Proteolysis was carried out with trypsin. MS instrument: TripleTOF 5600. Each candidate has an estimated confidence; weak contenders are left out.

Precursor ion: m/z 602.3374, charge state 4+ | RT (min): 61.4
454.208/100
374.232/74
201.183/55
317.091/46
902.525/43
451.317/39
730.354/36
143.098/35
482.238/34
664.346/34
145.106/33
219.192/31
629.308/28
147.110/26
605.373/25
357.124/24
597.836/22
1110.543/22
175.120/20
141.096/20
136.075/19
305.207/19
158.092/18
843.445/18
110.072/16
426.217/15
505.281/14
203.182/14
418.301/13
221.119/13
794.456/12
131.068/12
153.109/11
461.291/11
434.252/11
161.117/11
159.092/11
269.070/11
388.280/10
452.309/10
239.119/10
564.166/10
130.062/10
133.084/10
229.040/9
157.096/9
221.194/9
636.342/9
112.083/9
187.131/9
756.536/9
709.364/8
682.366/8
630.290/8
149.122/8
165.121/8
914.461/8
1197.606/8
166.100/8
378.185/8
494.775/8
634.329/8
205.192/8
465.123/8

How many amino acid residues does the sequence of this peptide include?
15 residues long.

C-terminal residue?
It is arginine (R).

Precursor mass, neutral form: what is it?
Computed: 2405.320 Da. Method: (m/z − 1.00728) × 4.

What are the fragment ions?
175.120 = y_1 +R | 482.238 = y_4 +SYG | 629.308 = y_5 +F | 730.354 = y_6 +T | 843.445 = y_7 +L | 914.461 = y_8 +A | 1197.606 = y_10 +PW | 454.208 = b_1 +(+304.21)-C(+45.99) | 664.346 = b_3 +PL | 605.373 = b_5^2+ +LK(+304.21) | 158.092 = y_1-17 | 426.217 = a_1 | 636.342 = a_3 | 597.836 = p-18^4+ | 756.536 = int(PLLK(+304.21)) | 136.075 = Imm-Y | 159.092 = Imm-W

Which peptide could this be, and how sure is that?
(+304.21)-C(+45.99)PLLK(+304.21)PWALTFSYGR
Confidence in the match: 0.99
Lower-ranked matches: none in contention

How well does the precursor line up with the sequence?
The theoretical m/z is 602.3376, which gives an error of -0.3 ppm.

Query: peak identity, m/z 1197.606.
Assignment for m/z 1197.606: y_10, i.e. the last 10 residues (PWALTFSYGR), charge 1+.

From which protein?
Fructose-bisphosphate aldolase A (ALDOA, P04075), residues 290 to 304.